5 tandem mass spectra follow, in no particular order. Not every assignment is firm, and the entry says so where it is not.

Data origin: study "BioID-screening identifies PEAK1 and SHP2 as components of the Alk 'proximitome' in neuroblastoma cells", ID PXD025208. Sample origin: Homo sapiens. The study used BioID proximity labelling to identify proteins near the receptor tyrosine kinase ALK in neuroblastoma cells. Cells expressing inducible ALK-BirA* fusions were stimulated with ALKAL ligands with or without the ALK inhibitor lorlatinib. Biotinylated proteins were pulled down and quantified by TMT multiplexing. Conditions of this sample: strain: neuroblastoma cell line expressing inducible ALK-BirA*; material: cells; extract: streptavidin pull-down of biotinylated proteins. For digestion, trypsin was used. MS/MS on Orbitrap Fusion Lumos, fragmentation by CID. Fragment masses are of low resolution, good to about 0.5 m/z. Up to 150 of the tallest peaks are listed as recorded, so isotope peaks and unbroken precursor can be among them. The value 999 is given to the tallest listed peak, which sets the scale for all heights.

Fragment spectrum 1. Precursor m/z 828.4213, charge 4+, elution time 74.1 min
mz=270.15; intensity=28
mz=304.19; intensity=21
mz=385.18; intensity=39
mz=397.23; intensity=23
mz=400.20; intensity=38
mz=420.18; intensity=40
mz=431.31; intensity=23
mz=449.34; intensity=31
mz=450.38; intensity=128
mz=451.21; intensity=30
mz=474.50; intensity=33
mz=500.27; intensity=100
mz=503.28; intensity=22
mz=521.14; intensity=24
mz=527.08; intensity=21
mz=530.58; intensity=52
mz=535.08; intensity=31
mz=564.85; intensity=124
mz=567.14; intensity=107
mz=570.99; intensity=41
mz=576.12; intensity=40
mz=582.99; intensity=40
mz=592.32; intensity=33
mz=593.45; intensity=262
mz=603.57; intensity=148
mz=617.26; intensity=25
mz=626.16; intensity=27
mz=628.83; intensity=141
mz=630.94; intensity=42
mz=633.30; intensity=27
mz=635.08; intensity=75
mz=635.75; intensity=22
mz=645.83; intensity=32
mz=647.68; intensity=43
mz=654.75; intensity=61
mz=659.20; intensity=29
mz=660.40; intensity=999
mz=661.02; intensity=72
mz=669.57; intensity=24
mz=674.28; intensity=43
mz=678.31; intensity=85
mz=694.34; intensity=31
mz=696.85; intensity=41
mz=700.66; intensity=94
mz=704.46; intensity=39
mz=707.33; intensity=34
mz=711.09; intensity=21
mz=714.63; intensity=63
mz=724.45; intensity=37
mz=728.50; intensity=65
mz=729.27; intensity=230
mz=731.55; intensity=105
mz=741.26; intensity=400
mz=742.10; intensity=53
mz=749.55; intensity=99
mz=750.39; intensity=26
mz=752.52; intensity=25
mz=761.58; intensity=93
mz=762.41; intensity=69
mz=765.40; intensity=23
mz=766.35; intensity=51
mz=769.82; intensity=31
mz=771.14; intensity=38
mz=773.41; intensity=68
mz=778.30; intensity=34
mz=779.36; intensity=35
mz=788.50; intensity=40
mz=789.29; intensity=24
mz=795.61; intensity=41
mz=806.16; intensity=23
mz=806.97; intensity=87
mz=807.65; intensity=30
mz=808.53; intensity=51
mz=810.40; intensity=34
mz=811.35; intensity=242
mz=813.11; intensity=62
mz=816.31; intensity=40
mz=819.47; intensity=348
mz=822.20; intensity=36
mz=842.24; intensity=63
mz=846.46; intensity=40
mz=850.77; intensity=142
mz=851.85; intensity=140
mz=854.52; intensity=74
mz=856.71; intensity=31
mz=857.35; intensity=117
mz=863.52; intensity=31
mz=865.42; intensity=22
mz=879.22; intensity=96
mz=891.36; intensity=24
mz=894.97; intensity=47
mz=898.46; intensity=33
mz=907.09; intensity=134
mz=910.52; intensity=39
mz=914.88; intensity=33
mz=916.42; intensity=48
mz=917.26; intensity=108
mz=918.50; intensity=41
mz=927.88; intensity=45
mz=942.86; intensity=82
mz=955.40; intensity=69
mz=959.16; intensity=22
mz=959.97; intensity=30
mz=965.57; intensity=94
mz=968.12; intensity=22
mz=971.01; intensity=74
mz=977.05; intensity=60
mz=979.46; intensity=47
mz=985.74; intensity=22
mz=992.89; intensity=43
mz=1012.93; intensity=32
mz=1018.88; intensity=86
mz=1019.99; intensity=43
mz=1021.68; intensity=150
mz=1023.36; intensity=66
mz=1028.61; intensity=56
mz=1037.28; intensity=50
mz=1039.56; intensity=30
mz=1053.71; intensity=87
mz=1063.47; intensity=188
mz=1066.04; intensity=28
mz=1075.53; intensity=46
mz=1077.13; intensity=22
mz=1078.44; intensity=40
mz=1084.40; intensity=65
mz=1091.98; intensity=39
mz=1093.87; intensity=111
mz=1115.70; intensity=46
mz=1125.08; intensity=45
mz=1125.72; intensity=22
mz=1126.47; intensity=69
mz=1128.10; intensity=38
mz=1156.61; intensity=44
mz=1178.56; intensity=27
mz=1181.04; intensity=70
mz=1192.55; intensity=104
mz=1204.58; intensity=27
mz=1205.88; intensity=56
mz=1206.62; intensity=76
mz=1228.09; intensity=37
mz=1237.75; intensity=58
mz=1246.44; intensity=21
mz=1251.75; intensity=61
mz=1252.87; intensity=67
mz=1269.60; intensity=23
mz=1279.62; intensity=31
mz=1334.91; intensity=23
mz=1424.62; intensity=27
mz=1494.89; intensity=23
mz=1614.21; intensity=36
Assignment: [+304.2071]-YDSAPATDGSGTALGWTVAWK[+304.2071]N[+0.9840]NYR (prob. 65%); alternatively [+304.2071]-YDSAPATDGSGTALGWTVAWK[+304.2071]NN[+0.9840]YR (prob. 30%)
Peak identities, assuming the first: y4 = 567.14, y5++ +K[+304.2071] = 500.27, y6++ +W = 593.45, y8++ +VA = 678.31, y11++ +GWT = 850.77, y12++ +L = 907.09, y15++ +GTA = 1021.68, y17++ +GS = 1093.87, b4 = 741.26, b10 = 1269.60, b19++ = 1063.47, y19-H2O++ = 1192.55, y13+++ or y7++ = 628.83, y9++ or y17+++ = 729.27, y20-H2O+++ or y20-NH3+++ = 819.47, y13++ or y24-H2O+++ = 942.86, b4 13C = 742.10

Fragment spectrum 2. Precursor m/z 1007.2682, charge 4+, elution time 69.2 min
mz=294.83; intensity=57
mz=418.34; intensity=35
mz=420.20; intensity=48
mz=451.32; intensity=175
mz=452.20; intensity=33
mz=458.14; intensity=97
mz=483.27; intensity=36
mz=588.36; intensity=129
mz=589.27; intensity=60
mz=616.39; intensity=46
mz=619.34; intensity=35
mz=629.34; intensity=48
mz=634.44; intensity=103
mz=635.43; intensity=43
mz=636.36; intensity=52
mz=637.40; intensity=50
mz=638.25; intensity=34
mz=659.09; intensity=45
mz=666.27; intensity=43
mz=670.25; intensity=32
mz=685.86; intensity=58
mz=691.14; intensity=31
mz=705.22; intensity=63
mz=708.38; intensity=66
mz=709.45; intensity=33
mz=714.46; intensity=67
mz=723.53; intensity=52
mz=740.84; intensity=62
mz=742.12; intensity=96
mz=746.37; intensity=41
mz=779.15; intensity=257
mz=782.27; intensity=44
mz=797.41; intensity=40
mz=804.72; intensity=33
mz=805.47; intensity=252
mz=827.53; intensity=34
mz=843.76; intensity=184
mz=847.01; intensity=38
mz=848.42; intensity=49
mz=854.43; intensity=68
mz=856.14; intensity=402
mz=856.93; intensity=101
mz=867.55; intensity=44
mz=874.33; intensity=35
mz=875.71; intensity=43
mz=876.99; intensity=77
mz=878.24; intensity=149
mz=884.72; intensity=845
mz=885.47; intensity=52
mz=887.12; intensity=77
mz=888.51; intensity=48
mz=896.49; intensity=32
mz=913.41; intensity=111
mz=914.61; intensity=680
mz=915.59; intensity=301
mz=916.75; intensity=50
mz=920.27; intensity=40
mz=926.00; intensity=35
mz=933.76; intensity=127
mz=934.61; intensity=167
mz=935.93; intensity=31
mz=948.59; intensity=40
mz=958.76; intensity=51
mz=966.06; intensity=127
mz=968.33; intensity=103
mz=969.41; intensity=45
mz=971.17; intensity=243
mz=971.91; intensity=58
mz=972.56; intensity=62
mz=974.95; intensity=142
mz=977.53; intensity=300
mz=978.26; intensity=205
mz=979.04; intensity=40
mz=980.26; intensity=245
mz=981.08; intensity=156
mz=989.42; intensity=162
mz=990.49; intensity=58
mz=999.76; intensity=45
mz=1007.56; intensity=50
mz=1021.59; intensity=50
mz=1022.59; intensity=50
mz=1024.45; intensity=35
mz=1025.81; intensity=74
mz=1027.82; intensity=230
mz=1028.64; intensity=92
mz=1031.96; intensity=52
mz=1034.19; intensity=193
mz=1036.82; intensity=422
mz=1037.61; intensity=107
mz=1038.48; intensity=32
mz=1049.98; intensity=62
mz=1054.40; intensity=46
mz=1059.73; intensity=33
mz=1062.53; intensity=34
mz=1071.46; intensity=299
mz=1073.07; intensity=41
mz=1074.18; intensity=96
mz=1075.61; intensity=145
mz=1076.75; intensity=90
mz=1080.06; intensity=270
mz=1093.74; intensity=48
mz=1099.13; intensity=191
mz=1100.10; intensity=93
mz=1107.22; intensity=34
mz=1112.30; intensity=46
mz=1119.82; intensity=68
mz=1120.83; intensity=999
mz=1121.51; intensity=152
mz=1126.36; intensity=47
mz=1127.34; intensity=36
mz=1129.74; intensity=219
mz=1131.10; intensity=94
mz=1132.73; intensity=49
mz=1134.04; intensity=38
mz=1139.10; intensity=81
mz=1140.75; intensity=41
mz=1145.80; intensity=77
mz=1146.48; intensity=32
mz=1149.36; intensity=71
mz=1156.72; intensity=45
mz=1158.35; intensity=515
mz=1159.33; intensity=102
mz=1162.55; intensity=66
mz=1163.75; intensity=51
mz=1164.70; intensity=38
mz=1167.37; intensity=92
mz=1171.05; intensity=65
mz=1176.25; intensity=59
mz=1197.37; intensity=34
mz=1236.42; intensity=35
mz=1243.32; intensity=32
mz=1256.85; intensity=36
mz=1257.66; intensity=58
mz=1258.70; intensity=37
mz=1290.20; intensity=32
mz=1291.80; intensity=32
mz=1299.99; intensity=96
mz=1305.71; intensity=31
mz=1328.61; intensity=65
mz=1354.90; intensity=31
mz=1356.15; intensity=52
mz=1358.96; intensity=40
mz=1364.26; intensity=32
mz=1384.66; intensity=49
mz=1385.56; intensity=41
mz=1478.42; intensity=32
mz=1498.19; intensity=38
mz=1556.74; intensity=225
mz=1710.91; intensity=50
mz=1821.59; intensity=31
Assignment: [+304.2071]-DTLPQSESHQEESWLSVGPGGEITELPASAHK[+304.2071] picked at isotope +1 (prob. 99%)
Mods: a TMTpro tag on the N-terminus and a TMTpro tag on K32; Formula: C163[13C]14H276N42[15N]4O60; Explained intensity: 53%; Backbone bonds with an ion: 19 of 31
Peak identities: y1 +K[+304.2071] = 451.32, y2 +H = 588.36, y4 +SA = 746.37, y6 +PA = 914.61, y7 +L = 1027.82, y8 +E = 1156.72, y9 +T = 1257.66, y14 = 1710.91, y14++ = 856.14, y15++ +G = 884.72, y17++ +SV = 977.53, y18++ +L = 1034.19, y22++ = 1299.99, y28+++ = 1099.13, b1 +[+304.2071]-D = 420.20, b3 +TL = 634.44, b7 = 1075.61, b8 +S = 1162.55, b12++ = 843.76, b14++ +SW = 980.26, b15++ +L = 1036.82, b16++ +S = 1080.06, b17++ +V = 1129.74, b18++ +G = 1158.35, y6-H2O = 896.49, b3-H2O = 616.39, b17-H2O++ = 1120.83, b11++ or y12++ = 779.15, b16-NH3++ or b16-H2O++ = 1071.46, b11 or y12 = 1556.74, y1 13C = 452.20, y2 13C = 589.27, b3 13C = 635.43, y6 13C = 915.59, y7 13C = 1028.64, b7 13C = 1076.75, y9 13C = 1258.70

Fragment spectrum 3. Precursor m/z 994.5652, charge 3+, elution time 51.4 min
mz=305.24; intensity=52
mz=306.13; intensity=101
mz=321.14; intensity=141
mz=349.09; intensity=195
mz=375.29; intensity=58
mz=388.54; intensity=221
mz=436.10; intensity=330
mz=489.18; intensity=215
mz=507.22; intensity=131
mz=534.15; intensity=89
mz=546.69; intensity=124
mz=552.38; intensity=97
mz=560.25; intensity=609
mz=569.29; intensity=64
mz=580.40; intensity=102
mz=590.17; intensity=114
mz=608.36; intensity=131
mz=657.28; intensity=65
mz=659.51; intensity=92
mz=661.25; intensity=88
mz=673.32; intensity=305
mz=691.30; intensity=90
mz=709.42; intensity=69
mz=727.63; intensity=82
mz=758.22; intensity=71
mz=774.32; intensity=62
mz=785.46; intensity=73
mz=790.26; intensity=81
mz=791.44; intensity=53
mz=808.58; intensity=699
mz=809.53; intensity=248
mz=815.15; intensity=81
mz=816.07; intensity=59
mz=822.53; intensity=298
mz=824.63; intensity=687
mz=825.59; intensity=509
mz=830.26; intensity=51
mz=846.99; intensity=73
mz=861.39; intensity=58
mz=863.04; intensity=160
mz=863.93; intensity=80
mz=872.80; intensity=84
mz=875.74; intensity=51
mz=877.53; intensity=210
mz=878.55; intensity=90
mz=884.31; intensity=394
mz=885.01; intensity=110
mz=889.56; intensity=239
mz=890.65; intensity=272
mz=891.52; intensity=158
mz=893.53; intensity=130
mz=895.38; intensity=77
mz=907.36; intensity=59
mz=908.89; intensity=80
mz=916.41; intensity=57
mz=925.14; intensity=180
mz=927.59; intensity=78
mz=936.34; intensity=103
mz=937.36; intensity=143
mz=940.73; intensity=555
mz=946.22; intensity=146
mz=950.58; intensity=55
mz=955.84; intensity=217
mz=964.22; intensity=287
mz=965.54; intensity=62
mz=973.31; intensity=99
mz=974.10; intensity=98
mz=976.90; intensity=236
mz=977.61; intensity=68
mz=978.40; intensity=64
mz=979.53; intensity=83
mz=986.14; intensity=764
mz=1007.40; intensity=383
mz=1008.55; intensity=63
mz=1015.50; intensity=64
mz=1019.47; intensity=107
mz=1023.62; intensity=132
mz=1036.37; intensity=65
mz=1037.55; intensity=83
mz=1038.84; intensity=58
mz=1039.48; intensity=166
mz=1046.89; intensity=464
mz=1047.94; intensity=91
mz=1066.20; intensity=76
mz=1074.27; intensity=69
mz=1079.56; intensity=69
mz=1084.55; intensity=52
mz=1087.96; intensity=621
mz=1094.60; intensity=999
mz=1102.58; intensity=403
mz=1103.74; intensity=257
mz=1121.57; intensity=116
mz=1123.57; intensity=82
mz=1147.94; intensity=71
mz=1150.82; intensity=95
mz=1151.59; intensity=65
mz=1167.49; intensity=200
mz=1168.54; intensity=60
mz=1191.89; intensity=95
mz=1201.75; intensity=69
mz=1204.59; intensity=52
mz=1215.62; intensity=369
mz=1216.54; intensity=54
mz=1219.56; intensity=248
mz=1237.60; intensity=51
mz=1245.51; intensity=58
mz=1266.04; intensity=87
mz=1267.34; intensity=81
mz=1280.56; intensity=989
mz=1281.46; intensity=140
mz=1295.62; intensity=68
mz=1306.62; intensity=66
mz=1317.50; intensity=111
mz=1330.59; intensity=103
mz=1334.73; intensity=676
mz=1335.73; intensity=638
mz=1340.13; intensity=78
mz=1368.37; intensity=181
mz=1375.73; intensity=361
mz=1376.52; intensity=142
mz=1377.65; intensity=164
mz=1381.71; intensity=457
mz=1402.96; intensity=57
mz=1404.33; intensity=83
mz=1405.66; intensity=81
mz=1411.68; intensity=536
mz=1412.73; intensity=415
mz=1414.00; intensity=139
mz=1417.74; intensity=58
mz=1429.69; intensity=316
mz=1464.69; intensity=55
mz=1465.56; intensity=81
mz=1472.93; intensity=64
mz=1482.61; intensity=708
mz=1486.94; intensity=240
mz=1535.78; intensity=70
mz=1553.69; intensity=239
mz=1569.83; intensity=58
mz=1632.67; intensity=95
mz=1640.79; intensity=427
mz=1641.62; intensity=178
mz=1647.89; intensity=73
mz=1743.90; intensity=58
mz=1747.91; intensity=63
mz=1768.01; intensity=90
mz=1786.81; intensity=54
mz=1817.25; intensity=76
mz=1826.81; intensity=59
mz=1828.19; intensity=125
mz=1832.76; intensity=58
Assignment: K[+304.2071]LETNPDIK[+304.2071]PSNVEPMEK[+304.2071] (prob. 70%); alternatively [+304.2071]-KLETNPDIK[+304.2071]PSNVEPMEK[+304.2071] (prob. 25%)
Peak identities, assuming the first: y2 +EK[+304.2071] = 580.40, y4 +PM = 808.58, y5 +E = 937.36, y7 +NV = 1150.82, y8 +S = 1237.60, y9 +P = 1334.73, y10++ +K[+304.2071] = 884.31, y11++ +I = 940.73, y13++ +PD = 1046.89, b5 = 890.65, b7 +PD = 1102.58, b8 +I = 1215.62, b8++ = 608.36, b9 +K[+304.2071] = 1647.89, b9++ = 824.63, b14++ = 1087.96, b16++ +PM = 1201.75, y6-NH3 = 1019.47, y8-H2O = 1219.56, b7-H2O = 1084.55, y4 13C = 809.53, b5 13C = 891.52, b8 13C = 1216.54, y9 13C = 1335.73

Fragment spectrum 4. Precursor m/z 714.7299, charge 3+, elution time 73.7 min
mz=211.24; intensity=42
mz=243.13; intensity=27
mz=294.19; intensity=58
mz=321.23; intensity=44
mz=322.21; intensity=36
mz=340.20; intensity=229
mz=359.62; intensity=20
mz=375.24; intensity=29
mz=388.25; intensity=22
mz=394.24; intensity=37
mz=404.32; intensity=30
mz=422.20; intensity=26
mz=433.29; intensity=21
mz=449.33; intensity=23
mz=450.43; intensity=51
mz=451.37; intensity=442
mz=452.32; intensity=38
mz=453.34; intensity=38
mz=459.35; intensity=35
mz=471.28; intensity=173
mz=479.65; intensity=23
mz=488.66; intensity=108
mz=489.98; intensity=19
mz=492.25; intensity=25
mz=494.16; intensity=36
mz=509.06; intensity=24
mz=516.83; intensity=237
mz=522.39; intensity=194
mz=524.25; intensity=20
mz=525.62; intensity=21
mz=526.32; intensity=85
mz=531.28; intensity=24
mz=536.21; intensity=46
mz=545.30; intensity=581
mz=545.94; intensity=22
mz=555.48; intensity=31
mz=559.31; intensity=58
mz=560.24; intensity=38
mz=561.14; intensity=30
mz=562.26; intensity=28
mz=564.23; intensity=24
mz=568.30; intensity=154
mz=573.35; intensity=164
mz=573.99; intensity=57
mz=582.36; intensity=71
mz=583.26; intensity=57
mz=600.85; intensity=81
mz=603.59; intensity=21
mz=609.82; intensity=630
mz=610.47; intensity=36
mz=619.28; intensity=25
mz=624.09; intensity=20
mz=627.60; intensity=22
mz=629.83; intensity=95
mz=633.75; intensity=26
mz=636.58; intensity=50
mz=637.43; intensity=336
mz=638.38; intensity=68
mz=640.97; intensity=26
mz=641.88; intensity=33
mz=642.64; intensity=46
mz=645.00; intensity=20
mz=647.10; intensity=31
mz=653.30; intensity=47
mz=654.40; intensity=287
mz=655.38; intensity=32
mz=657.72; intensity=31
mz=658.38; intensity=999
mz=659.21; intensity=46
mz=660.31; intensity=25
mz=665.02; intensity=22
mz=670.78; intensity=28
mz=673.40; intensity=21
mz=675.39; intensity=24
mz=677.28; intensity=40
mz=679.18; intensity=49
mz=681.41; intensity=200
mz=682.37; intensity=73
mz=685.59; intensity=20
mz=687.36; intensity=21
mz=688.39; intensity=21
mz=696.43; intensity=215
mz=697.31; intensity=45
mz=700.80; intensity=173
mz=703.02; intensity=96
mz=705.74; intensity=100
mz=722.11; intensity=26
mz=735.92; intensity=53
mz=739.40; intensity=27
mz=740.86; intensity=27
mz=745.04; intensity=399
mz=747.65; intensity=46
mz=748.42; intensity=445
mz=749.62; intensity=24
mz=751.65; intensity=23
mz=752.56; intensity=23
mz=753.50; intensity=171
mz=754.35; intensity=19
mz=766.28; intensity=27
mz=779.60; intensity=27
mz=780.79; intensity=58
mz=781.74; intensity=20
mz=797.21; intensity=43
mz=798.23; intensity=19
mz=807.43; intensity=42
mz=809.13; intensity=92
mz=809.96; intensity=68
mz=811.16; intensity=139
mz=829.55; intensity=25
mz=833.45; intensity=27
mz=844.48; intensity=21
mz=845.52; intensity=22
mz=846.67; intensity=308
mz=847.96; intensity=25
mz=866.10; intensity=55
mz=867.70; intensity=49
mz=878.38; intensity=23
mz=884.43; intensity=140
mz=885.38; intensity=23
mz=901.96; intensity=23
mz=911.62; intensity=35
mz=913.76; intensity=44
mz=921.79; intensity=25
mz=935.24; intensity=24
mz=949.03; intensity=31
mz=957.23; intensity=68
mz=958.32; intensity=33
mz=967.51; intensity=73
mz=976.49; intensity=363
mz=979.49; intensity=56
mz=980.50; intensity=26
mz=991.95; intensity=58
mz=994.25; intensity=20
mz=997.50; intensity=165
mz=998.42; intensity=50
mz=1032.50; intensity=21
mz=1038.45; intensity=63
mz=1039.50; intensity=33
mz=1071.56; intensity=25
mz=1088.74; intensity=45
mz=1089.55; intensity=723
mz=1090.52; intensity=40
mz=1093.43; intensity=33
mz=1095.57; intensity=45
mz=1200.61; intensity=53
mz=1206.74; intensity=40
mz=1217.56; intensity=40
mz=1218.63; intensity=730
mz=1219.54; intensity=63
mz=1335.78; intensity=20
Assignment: VQANLGAPDINIEGLDAK[+304.2071] (prob. 99%)
Mods: a TMTpro tag on K18; Formula: C87[13C]7H157N23[15N]2O31; Explained intensity: 23%; Backbone bonds with an ion: 9 of 17
Peak identities: y1 +K[+304.2071] = 451.37, y2 +A = 522.39, y3 +D = 637.43, y5 +GL = 807.43, y10++ = 696.43, y11++ +P = 745.04, y13++ +GA = 809.13, b5 = 526.32, b7 +GA = 654.40, b10 +PDI = 979.49, b12 +NI = 1206.74, b13 +E = 1335.78, b15++ +GL = 753.50, b16++ +D = 811.16, b17++ +A = 846.67, y9-H2O++ = 629.83, y1 13C = 452.32, y3 13C = 638.38, b7 13C = 655.38, b10 13C = 980.50

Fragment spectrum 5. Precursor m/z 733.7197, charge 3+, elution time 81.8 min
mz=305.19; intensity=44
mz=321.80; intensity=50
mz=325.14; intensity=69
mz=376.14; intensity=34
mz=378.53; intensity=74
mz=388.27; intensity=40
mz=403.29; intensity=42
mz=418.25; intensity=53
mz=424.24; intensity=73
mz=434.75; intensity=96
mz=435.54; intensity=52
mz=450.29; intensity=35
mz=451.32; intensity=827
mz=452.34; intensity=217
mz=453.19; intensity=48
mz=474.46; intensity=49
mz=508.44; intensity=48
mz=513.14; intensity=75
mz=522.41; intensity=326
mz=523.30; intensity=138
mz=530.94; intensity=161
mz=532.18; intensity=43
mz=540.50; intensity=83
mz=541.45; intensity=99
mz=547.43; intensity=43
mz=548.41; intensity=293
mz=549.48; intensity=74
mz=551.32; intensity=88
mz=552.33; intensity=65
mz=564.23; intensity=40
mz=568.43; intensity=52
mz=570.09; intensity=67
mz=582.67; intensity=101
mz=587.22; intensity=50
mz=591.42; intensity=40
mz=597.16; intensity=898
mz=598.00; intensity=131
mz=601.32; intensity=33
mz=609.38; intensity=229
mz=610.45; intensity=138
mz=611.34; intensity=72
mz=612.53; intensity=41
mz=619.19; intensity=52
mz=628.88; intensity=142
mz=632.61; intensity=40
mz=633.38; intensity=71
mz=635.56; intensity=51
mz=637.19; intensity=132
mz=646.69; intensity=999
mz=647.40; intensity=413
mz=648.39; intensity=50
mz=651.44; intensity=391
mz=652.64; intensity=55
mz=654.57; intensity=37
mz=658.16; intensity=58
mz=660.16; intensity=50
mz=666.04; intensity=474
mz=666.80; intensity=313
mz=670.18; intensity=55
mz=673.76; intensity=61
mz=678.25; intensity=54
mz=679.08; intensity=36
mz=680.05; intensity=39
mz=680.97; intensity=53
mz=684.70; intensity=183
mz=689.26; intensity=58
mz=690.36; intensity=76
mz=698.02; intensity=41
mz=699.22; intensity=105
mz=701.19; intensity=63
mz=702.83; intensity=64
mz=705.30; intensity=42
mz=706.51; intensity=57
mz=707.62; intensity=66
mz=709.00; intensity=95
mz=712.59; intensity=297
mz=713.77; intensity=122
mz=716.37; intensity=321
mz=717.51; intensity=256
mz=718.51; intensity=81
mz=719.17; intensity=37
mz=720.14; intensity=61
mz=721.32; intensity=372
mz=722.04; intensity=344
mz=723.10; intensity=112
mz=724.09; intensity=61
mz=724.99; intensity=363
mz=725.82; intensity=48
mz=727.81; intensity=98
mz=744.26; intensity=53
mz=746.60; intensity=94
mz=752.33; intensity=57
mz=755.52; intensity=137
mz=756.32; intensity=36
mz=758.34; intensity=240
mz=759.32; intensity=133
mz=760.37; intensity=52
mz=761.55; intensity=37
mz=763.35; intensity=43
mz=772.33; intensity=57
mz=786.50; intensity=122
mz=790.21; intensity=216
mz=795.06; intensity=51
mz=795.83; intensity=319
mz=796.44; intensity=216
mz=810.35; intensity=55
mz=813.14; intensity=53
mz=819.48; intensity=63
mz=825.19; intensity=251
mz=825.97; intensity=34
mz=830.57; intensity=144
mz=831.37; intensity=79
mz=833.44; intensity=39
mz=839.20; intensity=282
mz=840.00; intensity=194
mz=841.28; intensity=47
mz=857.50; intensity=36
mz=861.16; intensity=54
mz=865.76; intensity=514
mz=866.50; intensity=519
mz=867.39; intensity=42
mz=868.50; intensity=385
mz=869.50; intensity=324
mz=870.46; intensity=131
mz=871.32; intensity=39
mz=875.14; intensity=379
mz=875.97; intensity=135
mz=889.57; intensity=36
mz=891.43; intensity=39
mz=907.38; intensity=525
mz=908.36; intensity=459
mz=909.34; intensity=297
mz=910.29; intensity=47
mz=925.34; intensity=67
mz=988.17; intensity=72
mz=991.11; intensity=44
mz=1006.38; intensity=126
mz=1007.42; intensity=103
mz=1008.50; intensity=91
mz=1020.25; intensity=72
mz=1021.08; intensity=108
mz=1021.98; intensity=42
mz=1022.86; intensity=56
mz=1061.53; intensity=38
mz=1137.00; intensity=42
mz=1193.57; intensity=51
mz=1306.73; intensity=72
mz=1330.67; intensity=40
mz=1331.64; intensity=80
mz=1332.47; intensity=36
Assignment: [+304.2071]-AHEILPN[+0.9840]LVC[+45.9877]C[+45.9877]SAK[+304.2071] (prob. 65%); alternatively [+304.2071]-AHEILPNLVC[+45.9877]C[+45.9877]SAK[+304.2071] picked at isotope +1 (prob. 25%)
Peak identities, assuming the first: y1 +K[+304.2071] = 451.32, y2 +A = 522.41, y3 +S = 609.38, y4 +C[+45.9877] = 758.34, y5 +C[+45.9877] = 907.38, y6 +V = 1006.38, y9 +PN[+0.9840]L = 1331.64, y9++ = 666.04, b4 = 755.52, b5 +L = 868.50, b5++ = 434.75, b8++ +PN[+0.9840]L = 597.16, b9++ +V = 646.69, b10++ +C[+45.9877] = 721.32, b11++ +C[+45.9877] = 795.83, b13++ +SA = 875.14, b10-H2O++ = 712.59, b12-H2O++ = 830.57, precursor-H2O+++ = 727.81, y1 13C = 452.34, y2 13C = 523.30, b4 13C = 756.32, y4 13C = 759.32, y6 13C = 1007.42, y9 13C = 1332.47